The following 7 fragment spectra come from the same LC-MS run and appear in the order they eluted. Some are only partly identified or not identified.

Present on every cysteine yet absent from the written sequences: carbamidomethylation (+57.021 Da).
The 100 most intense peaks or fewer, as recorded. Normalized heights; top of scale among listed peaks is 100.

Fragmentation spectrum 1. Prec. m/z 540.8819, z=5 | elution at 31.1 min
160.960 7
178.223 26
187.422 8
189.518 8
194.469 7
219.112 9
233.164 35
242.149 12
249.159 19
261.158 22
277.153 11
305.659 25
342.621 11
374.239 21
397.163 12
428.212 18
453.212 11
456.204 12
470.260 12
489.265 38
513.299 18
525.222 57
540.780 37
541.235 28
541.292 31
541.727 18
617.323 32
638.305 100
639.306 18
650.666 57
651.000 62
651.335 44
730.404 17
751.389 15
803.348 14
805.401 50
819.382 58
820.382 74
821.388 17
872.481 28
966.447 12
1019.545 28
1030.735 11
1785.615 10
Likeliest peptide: MGHAGAIISGGKGTADEKFAALQDAGVK
Match confidence: strong
Assigned peaks: 374.24: y4, 489.27: y5 +D, 617.32: y6 +Q, 730.40: y7 +L, 872.48: y9 +AA, 1019.55: y10 +F, 650.67: y20³⁺, 397.16: b4, 525.22: b6 +GA, 638.31: b7 +I, 751.39: b8 +I, 219.11: int(FA), 242.15: int(LQ), 428.21: int(ALQD), 639.31: b7 isotope, 651.00: y20³⁺ isotope, 651.34: y20³⁺ 2nd isotope

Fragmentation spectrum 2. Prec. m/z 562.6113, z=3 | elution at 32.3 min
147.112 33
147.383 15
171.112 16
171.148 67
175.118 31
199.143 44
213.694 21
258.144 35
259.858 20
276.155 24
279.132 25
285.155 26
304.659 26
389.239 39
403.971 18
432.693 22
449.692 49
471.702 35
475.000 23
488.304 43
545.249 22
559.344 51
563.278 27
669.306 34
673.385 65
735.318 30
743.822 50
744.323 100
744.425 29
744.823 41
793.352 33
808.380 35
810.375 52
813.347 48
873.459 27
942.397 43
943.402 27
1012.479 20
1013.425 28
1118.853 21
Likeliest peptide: SGIAHSMEEANAVLEK
Match confidence: very strong
Assigned peaks: 147.11: y1 +K, 276.16: y2 +E, 389.24: y3 +L, 488.30: y4 +V, 559.34: y5 +A, 673.39: y6 +N, 744.43: y7 +A, 873.46: y8 +E, 258.14: b3 +SGI, 813.35: b8, 942.40: b9 +E, 471.70: b9²⁺, 1013.43: b10 +A, 285.16: int(NAV), 943.40: b9 isotope

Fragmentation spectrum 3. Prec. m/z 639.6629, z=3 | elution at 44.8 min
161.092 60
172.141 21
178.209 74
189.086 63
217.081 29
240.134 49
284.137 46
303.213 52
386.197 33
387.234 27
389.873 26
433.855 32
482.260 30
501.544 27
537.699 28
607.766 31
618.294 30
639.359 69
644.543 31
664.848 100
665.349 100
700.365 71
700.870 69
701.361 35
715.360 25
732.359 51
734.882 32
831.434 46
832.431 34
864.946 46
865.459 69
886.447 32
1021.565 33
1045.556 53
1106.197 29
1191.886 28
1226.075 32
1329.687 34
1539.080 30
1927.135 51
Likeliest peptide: TSSEIAPWTLVEANDKR
Match confidence: strong
Assigned peaks: 303.21: y2 +KR, 732.36: y6, 831.43: y7 +V, 1045.56: y9 +TL, 664.85: y11²⁺ +PW, 700.37: y12²⁺ +A, 864.95: y15²⁺ +SEI, 189.09: b2 +TS, 161.09: a2, 665.35: y11²⁺ isotope, 700.87: y12²⁺ isotope, 832.43: y7 isotope

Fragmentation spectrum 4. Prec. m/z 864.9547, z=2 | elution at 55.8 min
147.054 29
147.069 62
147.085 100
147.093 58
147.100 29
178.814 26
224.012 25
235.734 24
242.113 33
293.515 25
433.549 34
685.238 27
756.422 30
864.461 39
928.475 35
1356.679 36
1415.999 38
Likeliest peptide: ASTIIDLSGDEPELIR
Match confidence: weak
Assigned peaks: 756.42: y6, 928.48: y8 +GD, 1356.68: y12, 242.11: b3-H2O

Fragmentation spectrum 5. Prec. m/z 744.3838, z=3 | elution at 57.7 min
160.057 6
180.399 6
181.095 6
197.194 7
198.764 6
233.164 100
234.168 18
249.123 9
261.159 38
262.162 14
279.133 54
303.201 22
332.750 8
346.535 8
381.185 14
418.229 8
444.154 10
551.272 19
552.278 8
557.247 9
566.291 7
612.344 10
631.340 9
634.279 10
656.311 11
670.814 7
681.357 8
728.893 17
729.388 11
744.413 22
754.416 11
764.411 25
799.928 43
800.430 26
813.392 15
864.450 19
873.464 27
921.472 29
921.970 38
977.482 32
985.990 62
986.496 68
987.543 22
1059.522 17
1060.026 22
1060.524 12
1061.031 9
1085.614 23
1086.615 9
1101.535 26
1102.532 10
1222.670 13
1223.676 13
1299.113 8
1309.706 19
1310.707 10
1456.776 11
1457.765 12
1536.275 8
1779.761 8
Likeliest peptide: LFENEAAFSHVIELNVDGVK
Match confidence: very strong
Assigned peaks: 303.20: y3 +GVK, 418.23: y4 +D, 631.34: y6 +NV, 873.46: y8 +EL, 1085.61: y10 +VI, 1222.67: y11 +H, 1309.71: y12 +S, 1456.78: y13 +F, 728.89: y13²⁺, 764.41: y14²⁺ +A, 799.93: y15²⁺ +A, 864.45: y16²⁺ +E, 921.47: y17²⁺ +N, 985.99: y18²⁺ +E, 1059.52: y19²⁺ +F, 261.16: b2 +LF, 977.48: y18-NH3²⁺, 233.16: a2, 234.17: a2 isotope, 262.16: b2 isotope, 729.39: y13²⁺ isotope, 800.43: y15²⁺ isotope, 921.97: y17²⁺ isotope, 986.50: y18²⁺ isotope, 1060.03: y19²⁺ isotope, 1060.52: y19²⁺ 2nd isotope, 1061.03: y19²⁺ 3rd isotope, 1086.62: y10 isotope, 1223.68: y11 isotope, 1310.71: y12 isotope

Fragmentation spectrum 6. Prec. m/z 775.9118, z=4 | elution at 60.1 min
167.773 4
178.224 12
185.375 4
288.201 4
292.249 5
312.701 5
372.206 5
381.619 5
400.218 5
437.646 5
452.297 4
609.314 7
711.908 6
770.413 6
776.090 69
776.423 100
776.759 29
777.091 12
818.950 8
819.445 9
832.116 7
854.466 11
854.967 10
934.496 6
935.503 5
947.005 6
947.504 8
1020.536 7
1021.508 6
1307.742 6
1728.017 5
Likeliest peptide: VMIHQPLGGFQGQATDIEIHAQEILNIK
Match confidence: weak
Assigned peaks: 1307.74: y11, 818.95: y14²⁺ +TDI, 854.47: y15²⁺ +A, 947.01: y17²⁺ +GQ, 609.31: b5, 819.45: b7 +PL, 854.97: y15²⁺ isotope, 947.50: y17²⁺ isotope

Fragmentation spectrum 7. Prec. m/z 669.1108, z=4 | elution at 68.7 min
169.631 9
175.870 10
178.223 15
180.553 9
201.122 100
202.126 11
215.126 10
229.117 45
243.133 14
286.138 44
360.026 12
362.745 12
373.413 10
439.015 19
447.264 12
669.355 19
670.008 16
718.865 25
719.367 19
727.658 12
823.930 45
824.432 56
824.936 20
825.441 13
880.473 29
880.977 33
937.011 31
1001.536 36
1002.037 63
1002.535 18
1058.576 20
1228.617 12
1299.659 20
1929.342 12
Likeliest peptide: DLGVSSIELLPIHAFVNDQHLLDK
Match confidence: strong
Assigned peaks: 1228.62: y10, 1299.66: y11 +A, 718.87: y12²⁺ +H, 823.93: y14²⁺ +PI, 880.47: y15²⁺ +L, 937.01: y16²⁺ +L, 1001.54: y17²⁺ +E, 229.12: b2 +DL, 286.14: b3 +G, 201.12: a2, 243.13: int(IE), 202.13: a2 isotope, 719.37: y12²⁺ isotope, 824.43: y14²⁺ isotope, 824.94: y14²⁺ 2nd isotope, 825.44: y14²⁺ 3rd isotope, 880.98: y15²⁺ isotope, 1002.04: y17²⁺ isotope, 1002.54: y17²⁺ 2nd isotope

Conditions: Digestion of the proteins employed trypsin. The instrument in this experiment was Orbitrap Fusion Lumos; ions were fragmented by HCD.